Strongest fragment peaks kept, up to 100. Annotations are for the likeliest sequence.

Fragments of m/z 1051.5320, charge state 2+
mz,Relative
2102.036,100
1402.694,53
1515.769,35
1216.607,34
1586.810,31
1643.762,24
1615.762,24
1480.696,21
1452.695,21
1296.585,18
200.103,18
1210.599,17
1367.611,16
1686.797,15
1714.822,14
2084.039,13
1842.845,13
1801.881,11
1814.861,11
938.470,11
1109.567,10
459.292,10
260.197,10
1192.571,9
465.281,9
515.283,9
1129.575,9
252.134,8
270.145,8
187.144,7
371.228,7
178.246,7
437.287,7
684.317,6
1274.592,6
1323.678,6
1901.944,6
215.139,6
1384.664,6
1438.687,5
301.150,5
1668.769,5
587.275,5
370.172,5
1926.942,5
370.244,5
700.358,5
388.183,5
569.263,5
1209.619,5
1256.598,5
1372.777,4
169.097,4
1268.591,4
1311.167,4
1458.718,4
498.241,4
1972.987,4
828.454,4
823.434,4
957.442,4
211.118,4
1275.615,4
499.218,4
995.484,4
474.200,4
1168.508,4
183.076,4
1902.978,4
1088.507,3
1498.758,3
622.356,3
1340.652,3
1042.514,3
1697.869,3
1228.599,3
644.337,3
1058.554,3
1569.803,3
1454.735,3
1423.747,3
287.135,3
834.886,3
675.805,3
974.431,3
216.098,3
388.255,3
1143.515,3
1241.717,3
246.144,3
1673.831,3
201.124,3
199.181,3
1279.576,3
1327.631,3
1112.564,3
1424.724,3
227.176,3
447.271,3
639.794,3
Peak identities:
260.197: y2 +LK
388.255: y3 +Q
459.292: y4 +A
622.356: y5 +Y
1058.554: y9
1129.575: y10 +A
1216.607: y11 +S
1402.694: y12 +W
1515.769: y13 +L
1586.810: y14 +A
1801.881: y16 +SQ
1902.978: y17 +T
200.103: b2 +AQ
301.150: b3 +T
388.183: b4 +S
587.275: b6 +QA
700.358: b7 +L
1296.585: b12
1367.611: b13 +A
1480.696: b14 +L
1643.762: b15 +Y
1714.822: b16 +A
1842.845: b17 +Q
370.244: y3-H2O
371.228: y3-NH3
1112.564: y10-NH3
1384.664: y12-H2O
1498.758: y13-NH3
1569.803: y14-NH3
1697.869: y15-NH3
183.076: b2-NH3
370.172: b4-H2O
498.241: b5-H2O
499.218: b5-NH3
569.263: b6-H2O
1279.576: b12-NH3
1268.591: a12
1615.762: a15
1686.797: a16
1814.861: a17
1042.514: p-H2O++
2102.036: p
216.098: internal SQ
287.135: internal SQA
Interpretation: AQTSQALWSATEALYAQLK + a sodium ion in place of a proton (+21.982 Da) (site open)
Reliability: 0.90
Protein match: MICOS complex subunit MIC60 (g.36587, A0A1B6FPY3)
Residues: 103-121
Measured neutral mass: 2101.049 Da

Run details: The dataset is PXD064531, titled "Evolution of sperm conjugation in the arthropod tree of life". Conditions of this sample: organism: Cuerna striata; material: spermatostyles (pooled from several males); extract: SDS-PAGE gel slice, in-gel tryptic digest; fraction: gel slice 2. Protease for the digest: trypsin. These spectra were measured on Orbitrap Fusion Lumos.